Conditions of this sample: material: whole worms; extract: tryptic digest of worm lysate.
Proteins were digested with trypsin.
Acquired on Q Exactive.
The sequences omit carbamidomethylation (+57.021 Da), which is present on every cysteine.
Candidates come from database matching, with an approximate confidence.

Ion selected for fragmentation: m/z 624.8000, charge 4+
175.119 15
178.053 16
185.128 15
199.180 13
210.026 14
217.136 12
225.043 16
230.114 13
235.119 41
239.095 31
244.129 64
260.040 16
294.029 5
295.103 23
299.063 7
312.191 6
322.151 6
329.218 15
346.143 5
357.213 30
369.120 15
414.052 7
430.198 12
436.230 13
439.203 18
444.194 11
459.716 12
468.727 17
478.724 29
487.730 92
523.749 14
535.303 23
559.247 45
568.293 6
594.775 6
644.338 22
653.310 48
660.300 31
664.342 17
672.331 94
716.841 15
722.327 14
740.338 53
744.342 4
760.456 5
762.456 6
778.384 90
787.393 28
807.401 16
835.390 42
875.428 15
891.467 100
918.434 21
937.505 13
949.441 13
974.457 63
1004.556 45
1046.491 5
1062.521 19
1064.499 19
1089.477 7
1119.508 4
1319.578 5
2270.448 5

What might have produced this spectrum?
RTDDALYTQIMVDPHSPSMYR (0.99)

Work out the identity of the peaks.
{"175.119": "y1", "235.119": "y3^2+", "653.310": "y5", "740.338": "y6", "439.203": "y7^2+", "974.457": "y8", "487.730": "y8^2+", "1089.477": "y9", "594.775": "y10^2+", "1319.578": "y11", "660.300": "y11^2+", "716.841": "y12^2+", "559.247": "b5", "672.331": "b6", "835.390": "b7", "468.727": "b8^2+", "1064.499": "b9", "722.327": "y6-H2O", "430.198": "y7-H2O^2+", "478.724": "y8-H2O^2+", "918.434": "b8-H2O", "459.716": "b8-H2O^2+", "1046.491": "b9-H2O", "523.749": "b9-H2O^2+", "644.338": "a6", "807.401": "a7", "185.128": "int AL", "230.114": "int TQ", "322.151": "int PHS", "346.143": "int MVD"}

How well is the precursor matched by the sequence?
A theoretical m/z of 624.7966 puts the error at +5.4 ppm.

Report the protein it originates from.
Peptidase_M13_N domain-containing protein (nep-17, O45569), residues 1531 to 1551.